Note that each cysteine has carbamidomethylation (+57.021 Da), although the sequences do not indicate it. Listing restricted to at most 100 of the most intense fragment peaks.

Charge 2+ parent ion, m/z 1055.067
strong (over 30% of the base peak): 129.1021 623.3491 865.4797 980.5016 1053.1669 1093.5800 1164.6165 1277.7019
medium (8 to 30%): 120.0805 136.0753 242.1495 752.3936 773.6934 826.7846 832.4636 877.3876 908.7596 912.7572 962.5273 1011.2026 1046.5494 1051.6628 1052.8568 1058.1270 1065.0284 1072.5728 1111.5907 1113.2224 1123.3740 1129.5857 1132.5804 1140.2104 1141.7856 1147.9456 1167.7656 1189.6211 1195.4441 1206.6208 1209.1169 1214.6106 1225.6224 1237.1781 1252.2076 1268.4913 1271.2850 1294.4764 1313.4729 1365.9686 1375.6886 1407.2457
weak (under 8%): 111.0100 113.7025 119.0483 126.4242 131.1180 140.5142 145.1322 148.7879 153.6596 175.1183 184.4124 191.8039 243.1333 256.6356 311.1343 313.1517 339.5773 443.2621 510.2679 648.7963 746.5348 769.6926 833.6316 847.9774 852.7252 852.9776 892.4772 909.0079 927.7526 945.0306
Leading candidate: QELM[+15.9949]SVKLALDIEIATYR
Match probability: 98%
Also possible: none close
Modifications: oxidation on M4
Formula: C93H157N23O30S
Monoisotopic mass: 2108.1187 Da
Matched intensity: 35%
Cleavages seen: 9 of 17
Cleavage: one end was not made by the enzyme
Residues the ladder does not order: Q1-K7, A15-Y17
Marked peaks: 136.0753 Imm-Y, 175.1183 y1, 510.2679 y4, 623.3491 y5, 752.3936 y6, 865.4797 y7, 980.5016 y8, 1046.5494 precursor-NH3 2+, 1093.5800 y9, 1164.6165 y10, 1277.7019 y11

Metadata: The analysed material came from Mus musculus. The study identifies proteins interacting with the coinhibitory receptor PD-1 in primary mouse CD4+ effector T cells by affinity purification of endogenously Twin-Strep-tagged PD-1 followed by mass spectrometry. Cells from PD-1-OST knock-in mice and from wild-type control mice were left unstimulated or treated with pervanadate for 2, 5 or 15 min, in three independent biological replicates. Sample conditions: material: CD4+ effector T cells; extract: Strep-Tactin affinity purification of PD-1 complexes. The peptides come from proteins digested with trypsin. MS used: Orbitrap Fusion Lumos. Fragment peaks have been charge-reduced to 1+ wherever their charge could be determined.